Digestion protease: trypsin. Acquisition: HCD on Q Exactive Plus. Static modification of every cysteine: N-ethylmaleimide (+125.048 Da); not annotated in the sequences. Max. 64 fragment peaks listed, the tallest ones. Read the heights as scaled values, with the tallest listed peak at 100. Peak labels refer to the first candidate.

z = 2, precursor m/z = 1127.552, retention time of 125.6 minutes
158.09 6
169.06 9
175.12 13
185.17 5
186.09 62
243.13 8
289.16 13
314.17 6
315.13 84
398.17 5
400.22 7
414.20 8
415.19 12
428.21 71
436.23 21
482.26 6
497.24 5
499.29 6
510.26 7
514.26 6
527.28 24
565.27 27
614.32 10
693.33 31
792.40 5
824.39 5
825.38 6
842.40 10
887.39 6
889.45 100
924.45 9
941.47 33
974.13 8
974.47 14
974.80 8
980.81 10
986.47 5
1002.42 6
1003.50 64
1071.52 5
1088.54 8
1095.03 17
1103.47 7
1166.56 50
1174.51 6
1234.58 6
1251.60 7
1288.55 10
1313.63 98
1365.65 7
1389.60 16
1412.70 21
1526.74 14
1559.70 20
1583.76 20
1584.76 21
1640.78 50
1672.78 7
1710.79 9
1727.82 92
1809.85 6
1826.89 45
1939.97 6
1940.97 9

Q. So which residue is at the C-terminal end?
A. It is arginine (R).

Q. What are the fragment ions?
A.
* 175.12 = y1
* 289.16 = y2
* 436.23 = y3
* 565.27 = y4
* 693.33 = y5
* 792.40 = y6
* 889.45 = y7
* 1003.50 = y8
* 1166.56 = y9
* 1313.63 = y10
* 1412.70 = y11
* 1526.74 = y12
* 1583.76 = y13
* 1640.78 = y14
* 1727.82 = y15
* 1826.89 = y16
* 1939.97 = y17
* 186.09 = b2
* 315.13 = b3
* 428.21 = b4
* 527.28 = b5
* 614.32 = b6
* 842.40 = b9
* 941.47 = b10
* 1088.54 = b11
* 1251.60 = b12
* 1365.65 = b13
* 986.47 = y8-17
* 1710.79 = y15-17
* 1809.85 = y16-17
* 169.06 = b2-17
* 510.26 = b5-17
* 824.39 = b9-18
* 825.38 = b9-17
* 924.45 = b10-17
* 1071.52 = b11-17
* 1234.58 = b12-17
* 158.09 = a2
* 400.22 = a4
* 499.29 = a5
* 243.13 = int. EI
* 314.17 = int. AEI
* 1584.76 = y13 13C
* 1940.97 = y17 13C

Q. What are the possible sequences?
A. NAEIVSGGNVFYNPVQEFNR
Conf.: very high, 99%
Not ruled out: -

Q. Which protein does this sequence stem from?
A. tRNA (guanine(26)-N(2))-dimethyltransferase (Trm1, Q9VK89), residues 24 to 43.

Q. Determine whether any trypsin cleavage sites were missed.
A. Missed cleavages: none.